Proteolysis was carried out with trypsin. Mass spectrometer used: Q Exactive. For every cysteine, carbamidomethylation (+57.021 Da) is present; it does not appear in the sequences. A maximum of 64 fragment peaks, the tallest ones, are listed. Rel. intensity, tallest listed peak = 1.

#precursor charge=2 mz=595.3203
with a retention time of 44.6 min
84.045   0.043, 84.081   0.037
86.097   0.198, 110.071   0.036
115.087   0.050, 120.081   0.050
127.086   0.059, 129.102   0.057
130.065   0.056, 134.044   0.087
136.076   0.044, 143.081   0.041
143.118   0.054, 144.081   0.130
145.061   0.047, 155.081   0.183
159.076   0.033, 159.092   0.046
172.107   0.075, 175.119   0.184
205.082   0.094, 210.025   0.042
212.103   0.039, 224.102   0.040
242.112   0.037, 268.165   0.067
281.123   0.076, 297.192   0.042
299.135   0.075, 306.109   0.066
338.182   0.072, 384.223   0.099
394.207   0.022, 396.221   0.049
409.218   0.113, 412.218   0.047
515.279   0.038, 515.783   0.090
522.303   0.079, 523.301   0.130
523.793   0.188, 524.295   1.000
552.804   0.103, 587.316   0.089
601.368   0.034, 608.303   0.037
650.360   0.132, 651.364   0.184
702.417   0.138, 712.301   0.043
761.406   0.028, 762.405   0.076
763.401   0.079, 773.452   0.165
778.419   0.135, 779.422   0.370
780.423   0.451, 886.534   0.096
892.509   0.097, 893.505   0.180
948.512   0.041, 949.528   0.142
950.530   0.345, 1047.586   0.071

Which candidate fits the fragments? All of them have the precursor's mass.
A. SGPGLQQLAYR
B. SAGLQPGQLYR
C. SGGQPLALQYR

Best fit: A
Matches among the b and y ions: 11 for A, 3 for B and 5 for C.

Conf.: 99%
Assignments: Q-NH3 immonium at 84.045; L/I immonium at 86.097; Y immonium at 136.076; b2+ at 145.061; y1+ at 175.119; int GPG at 212.103; b3-H2O+ at 224.102; b3+ at 242.112; int PGL at 268.165; b4-H2O+ at 281.123; b4+ at 299.135; y2+ at 338.182; a5+ at 384.223; b5-H2O+ at 394.207; int PGLQ at 396.221; y3+ at 409.218; b5+ at 412.218; y4+ at 522.303; y5+ at 650.360; b8-H2O+ at 763.401; y6+ at 778.419; y8+ at 948.512